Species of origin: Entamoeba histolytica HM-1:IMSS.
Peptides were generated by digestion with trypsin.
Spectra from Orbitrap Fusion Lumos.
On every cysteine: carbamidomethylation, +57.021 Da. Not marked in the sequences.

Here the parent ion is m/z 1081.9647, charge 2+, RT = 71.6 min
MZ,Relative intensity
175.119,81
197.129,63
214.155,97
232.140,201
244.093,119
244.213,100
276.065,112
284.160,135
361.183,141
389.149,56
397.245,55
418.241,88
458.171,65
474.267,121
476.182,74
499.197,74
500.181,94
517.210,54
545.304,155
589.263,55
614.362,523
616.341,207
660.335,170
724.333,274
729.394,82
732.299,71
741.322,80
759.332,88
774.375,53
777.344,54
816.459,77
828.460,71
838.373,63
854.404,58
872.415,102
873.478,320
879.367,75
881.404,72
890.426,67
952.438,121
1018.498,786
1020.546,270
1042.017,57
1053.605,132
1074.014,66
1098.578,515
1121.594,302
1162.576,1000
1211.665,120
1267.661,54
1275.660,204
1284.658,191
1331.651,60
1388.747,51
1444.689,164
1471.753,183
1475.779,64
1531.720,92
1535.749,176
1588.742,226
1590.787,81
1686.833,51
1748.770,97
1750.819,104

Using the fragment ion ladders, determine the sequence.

The precursor at m/z 1081.9647, charge 2+, has a neutral mass of 2161.915 Da.

y series (read from the C-terminus; start 19.018, water plus a proton):
y1 175.119: +156.101 = R
y2 232.140: +57.021 = G
y3 361.183: +129.043 = E
y4 474.267: +113.084 = L/I
y5 545.304: +71.037 = A
y6 616.341: +71.037 = A
y8 816.459: +200.118 = tentatively L/I + S, or T + V, order unknown
y9 873.478: +57.019 = G
y10 1020.546: +147.068 = F
y11 1121.594: +101.048 = T
y12 1284.658: +163.064 = Y
y13 1444.689: +160.031 = C(+57.02)
y14 1531.720: +87.031 = S
y15 1588.742: +57.022 = G
y16 1748.770: +160.028 = C(+57.02)
What remains between the final y ion and the whole peptide (MH+)? 414.15 = an unread stretch

That gives <414.15>CGSCYTFG<200.118>AALEGR; these steps do not settle the rest. Any L could be I.

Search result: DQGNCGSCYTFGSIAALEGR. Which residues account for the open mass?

414.15 Da is DQGN, whose residues add up to 414.150.
200.118 Da is SI, whose residues add up to 200.116.
Its calculated mass is 2161.916 Da, and the precursor gives 2161.915.

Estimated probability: 0.99
What each peak is: 175.119 [y1]; 232.140 [y2]; 244.093 [b2]; 361.183 [y3]; 474.267 [y4]; 545.304 [y5]; 616.341 [y6]; 816.459 [y8]; 873.478 [y9]; 1020.546 [y10]; 1121.594 [y11]; 1284.658 [y12]; 1444.689 [y13]; 1531.720 [y14]; 1588.742 [y15]; 1748.770 [y16]